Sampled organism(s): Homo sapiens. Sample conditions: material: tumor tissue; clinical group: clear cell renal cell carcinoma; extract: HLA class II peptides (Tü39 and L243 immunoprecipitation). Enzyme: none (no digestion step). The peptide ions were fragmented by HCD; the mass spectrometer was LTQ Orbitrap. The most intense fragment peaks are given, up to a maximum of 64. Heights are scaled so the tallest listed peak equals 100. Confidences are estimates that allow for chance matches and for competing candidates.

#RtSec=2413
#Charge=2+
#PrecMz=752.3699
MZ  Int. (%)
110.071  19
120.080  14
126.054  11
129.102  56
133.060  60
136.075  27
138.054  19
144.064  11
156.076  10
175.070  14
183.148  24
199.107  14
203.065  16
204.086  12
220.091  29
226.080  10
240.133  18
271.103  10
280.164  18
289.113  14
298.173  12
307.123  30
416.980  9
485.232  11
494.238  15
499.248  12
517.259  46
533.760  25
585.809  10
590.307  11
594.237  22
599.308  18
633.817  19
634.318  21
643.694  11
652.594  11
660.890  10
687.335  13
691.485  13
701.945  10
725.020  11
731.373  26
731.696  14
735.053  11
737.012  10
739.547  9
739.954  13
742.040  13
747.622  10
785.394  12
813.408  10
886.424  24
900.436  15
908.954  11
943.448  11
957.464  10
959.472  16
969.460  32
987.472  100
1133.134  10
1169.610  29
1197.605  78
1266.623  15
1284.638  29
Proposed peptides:
#1 TPIERESSSPLSSN (high, 99%)
Modifications: none
Theoretical neutral mass: 1502.7213 Da
Intensity explained: 56%
Bond coverage: 7 of 13
Taxon: Homo sapiens
Measured neutral mass: 1502.725 Da
Residues the ladder does not order: T1-P2, I3-S7, P10-L11
Fragment ions: {"y1 +N": 133.060, "y2 +S": 220.091, "y3 +S": 307.123, "y5 +PL": 517.259, "b2 +TP": 199.107, "b7": 813.408, "b8 +S": 900.436, "b9 +S": 987.472, "b9^2+": 494.238, "b11 +PL": 1197.605, "b11^2+": 599.308, "b12 +S": 1284.638, "y2-NH3": 203.065, "y3-H2O": 289.113, "y5-H2O": 499.248, "b9-H2O": 969.460, "b9-H2O^2+": 485.232, "b10-H2O^2+": 533.760, "b11-H2O^2+": 590.307, "b12-H2O": 1266.623, "b12-H2O^2+": 633.817, "a9": 959.472, "a11": 1169.610, "int SS": 175.070, "int SPL-H2O": 280.164, "int SPL": 298.173, "b12-H2O^2+ isotope": 634.318}